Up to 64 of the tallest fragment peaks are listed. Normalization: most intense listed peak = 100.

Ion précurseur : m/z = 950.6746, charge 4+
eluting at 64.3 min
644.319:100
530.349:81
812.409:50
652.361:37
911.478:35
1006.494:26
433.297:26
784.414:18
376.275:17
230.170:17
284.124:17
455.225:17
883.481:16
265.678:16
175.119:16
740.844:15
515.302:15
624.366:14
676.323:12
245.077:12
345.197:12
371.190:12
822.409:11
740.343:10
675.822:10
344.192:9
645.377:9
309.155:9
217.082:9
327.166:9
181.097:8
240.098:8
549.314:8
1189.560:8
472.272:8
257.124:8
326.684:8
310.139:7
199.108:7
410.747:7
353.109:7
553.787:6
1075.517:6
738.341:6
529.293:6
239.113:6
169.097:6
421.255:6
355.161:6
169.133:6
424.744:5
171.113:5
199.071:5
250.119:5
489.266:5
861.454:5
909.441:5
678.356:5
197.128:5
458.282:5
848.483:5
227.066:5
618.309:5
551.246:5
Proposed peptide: (+229.16)-GGQGDPAVPAQQPADPSTPERQSS(+79.97)PS(+79.97)GS(+79.97)EQLVR
Confidence in the match: unlikely, 10%
Also possible: (+229.16)-GGQGDPAVPAQQPADPSTPERQS(+79.97)S(+79.97)PS(+79.97)GSEQLVR - unlikely, 5%; (+229.16)-GGQGDPAVPAQQPADPSTPERQS(+79.97)S(+79.97)PSGS(+79.97)EQLVR - unlikely, 5%; (+229.16)-GGQGDPAVPAQQPADPST(+79.97)PERQSS(+79.97)PS(+79.97)GSEQLVR - unlikely, 5%
The fragments leave the site open.
Peak annotations, taking the likeliest candidate:
644.319:100 (b5)
530.349:81 (?)
812.409:50 (b7)
652.361:37 (?)
911.478:35 (b8)
1006.494:26 (?)
433.297:26 (?)
784.414:18 (a7)
376.275:17 (?)
230.170:17 (whole tag)
284.124:17 (DPA internal)
455.225:17 (?)
883.481:16 (a8)
265.678:16 (?)
175.119:16 (y1)
740.844:15 (?)
515.302:15 (?)
624.366:14 (?)
676.323:12 (?)
245.077:12 (?)
345.197:12 (?)
371.190:12 (EQL internal)
822.409:11 (?)
740.343:10 (?)
675.822:10 (?)
344.192:9 (?)
645.377:9 (?)
309.155:9 (?)
217.082:9 (?)
327.166:9 (?)
181.097:8 (?)
240.098:8 (?)
549.314:8 (?)
1189.560:8 (?)
472.272:8 (b3)
257.124:8 (?)
326.684:8 (?)
310.139:7 (?)
199.108:7 (?)
410.747:7 (?)
353.109:7 (?)
553.787:6 (?)
1075.517:6 (?)
738.341:6 (?)
529.293:6 (b4)
239.113:6 (?)
169.097:6 (?)
421.255:6 (?)
355.161:6 (?)
169.133:6 (?)
424.744:5 (?)
171.113:5 (?)
199.071:5 (?)
250.119:5 (?)
489.266:5 (?)
861.454:5 (?)
909.441:5 (?)
678.356:5 (?)
197.128:5 (?)
458.282:5 (?)
848.483:5 (?)
227.066:5 (?)
618.309:5 (?)
551.246:5 (?)

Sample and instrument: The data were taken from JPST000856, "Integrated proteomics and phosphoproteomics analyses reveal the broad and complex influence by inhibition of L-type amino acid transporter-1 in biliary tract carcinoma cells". This one is from Homo sapiens. Digestion enzyme: trypsin. The data come from Q Exactive.